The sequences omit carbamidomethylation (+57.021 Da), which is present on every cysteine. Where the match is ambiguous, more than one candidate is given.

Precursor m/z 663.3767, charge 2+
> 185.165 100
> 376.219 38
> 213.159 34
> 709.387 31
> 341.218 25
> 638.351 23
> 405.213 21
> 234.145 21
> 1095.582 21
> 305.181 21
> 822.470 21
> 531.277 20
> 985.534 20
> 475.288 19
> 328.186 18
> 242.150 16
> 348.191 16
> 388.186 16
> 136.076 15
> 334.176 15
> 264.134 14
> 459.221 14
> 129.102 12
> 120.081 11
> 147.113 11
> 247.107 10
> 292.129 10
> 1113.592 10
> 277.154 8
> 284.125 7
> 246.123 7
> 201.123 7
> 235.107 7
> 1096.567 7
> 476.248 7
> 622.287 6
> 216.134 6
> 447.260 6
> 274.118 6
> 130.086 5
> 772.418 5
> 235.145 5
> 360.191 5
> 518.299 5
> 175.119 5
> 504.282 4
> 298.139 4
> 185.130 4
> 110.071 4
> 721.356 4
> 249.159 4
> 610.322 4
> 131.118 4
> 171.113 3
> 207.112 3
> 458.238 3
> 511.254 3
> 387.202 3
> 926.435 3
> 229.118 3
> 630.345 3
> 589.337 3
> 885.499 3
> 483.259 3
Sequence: VIQYLAYVAASK
Reliability: 99%
PTMs: none | Monoisotopic mass: 1324.7391 Da | Mass error: -0.2 ppm | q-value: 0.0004
Fragment ions:
> 185.165 100 a(2)
> 376.219 38 y(4)
> 213.159 34 b(2)
> 709.387 31 y(7)
> 341.218 25 b(3)
> 638.351 23 y(6)
> 405.213 21 internal IQY
> 234.145 21 y(2)
> 1095.582 21 y(10)-H2O
> 305.181 21 y(3)
> 822.470 21 y(8)
> 531.277 20 ?
> 985.534 20 y(9)
> 475.288 19 y(5)
> 328.186 18 ?
> 242.150 16 internal IQ
> 348.191 16 internal YLA
> 388.186 16 ?
> 136.076 15 Y immonium
> 334.176 15 internal AYV
> 264.134 14 internal QY-CO
> 459.221 14 ?
> 129.102 12 y(1)-H2O
> 120.081 11 ?
> 147.113 11 y(1)
> 247.107 10 ?
> 292.129 10 internal QY
> 1113.592 10 y(10)
> 277.154 8 internal YL
> 284.125 7 ?
> 246.123 7 ?
> 201.123 7 ?
> 235.107 7 internal AY
> 1096.567 7 y(10)-NH3
> 476.248 7 internal QYLA
> 622.287 6 ?
> 216.134 6 y(2)-H2O
> 447.260 6 internal LAYV
> 274.118 6 ?
> 130.086 5 y(1)-NH3
> 772.418 5 ?
> 235.145 5 y(2) isotope
> 360.191 5 ?
> 518.299 5 internal IQYL
> 175.119 5 ?
> 504.282 4 b(4)
> 298.139 4 ?
> 185.130 4 internal LA
> 110.071 4 ?
> 721.356 4 ?
> 249.159 4 internal YL-CO
> 610.322 4 ?
> 131.118 4 ?
> 171.113 3 internal VA
> 207.112 3 internal AY-CO
> 458.238 3 ?
> 511.254 3 internal YLAY
> 387.202 3 ?
> 926.435 3 ?
> 229.118 3 ?
> 630.345 3 ?
> 589.337 3 ?
> 885.499 3 ?
> 483.259 3 ?

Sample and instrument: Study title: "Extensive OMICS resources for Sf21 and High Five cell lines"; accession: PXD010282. The study covers Spodoptera frugiperda and Trichoplusia ni. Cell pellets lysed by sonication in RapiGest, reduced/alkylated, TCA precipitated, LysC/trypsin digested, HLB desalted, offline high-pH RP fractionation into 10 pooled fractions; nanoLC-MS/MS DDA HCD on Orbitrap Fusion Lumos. Conditions of this sample: strain: Sf21; material: cells; extract: tryptic peptides, high pH reversed-phase prefractionated; method: MaxQuant Andromeda peak list, HCD FTMS. The enzyme used for digestion was trypsin. Where isotope peaks gave a fragment's charge, it was converted to its singly charged m/z.